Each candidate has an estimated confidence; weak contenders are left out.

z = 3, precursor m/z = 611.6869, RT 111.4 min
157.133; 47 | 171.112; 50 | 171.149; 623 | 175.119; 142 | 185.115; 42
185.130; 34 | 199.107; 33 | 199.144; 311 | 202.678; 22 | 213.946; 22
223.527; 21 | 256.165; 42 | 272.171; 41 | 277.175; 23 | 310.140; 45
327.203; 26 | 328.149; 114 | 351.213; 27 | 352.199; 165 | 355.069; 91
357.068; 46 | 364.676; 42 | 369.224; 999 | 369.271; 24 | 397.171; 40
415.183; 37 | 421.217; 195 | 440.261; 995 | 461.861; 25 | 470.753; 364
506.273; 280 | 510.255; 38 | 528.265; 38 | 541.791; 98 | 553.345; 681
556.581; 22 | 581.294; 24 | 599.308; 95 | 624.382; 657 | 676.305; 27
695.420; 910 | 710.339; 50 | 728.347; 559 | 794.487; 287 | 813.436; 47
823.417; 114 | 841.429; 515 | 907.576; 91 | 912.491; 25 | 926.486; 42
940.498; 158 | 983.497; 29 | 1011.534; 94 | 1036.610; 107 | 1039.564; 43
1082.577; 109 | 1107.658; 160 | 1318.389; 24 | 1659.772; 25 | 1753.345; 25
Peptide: VVPTESLAELVAAIAPPR, almost certain, 99%
Modified residues: none; Calculated monoisotopic mass: 1832.0407 Da; Bond coverage: 12 of 17; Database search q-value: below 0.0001; Species: Paracoccus denitrificans; Measured neutral mass: 1832.039 Da; Stretches of unproven order: P3-L7
Peak assignments:
157.133,internal LA-28
171.112,internal VA
171.149,a2
175.119,y1
185.115,y3^2
185.130,internal LA
199.107,internal PT
199.144,b2
256.165,internal AAI
272.171,y2
277.175,y5^2
310.140,internal PTE-18
327.203,internal AAIA
328.149,internal PTE
351.213,y3-18
352.199,y3-17
369.224,y3
415.183,internal PTES
440.261,y4
528.265,internal PTESL
553.345,y5
624.382,y6
695.420,y7
794.487,y8
907.576,y9
926.486,b9
1036.610,y10
1039.564,b10
1107.658,y11

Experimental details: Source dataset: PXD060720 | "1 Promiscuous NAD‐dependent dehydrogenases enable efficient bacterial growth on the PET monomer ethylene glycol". The sample was prepared from Paracoccus denitrificans SD1. The study asks which enzymes let Paracoccus denitrificans grow on the PET monomer ethylene glycol. Label-free whole-cell proteomics compared cells grown on ethylene glycol with cells grown on glyoxylate, and also profiled laboratory-evolved strains grown on ethylene glycol. Cell pellets lysed in detergent with heat and sonication, reduced (TCEP), alkylated (iodoacetamide), SP3 cleanup and tryptic digest, C18 desalting; nanoLC C18 reversed-phase, Orbitrap, data-independent acquisition. Sample details: material: cells. The digesting enzyme was trypsin. Fragmentation was carried out by HCD, with Orbitrap Exploris 480 as the instrument.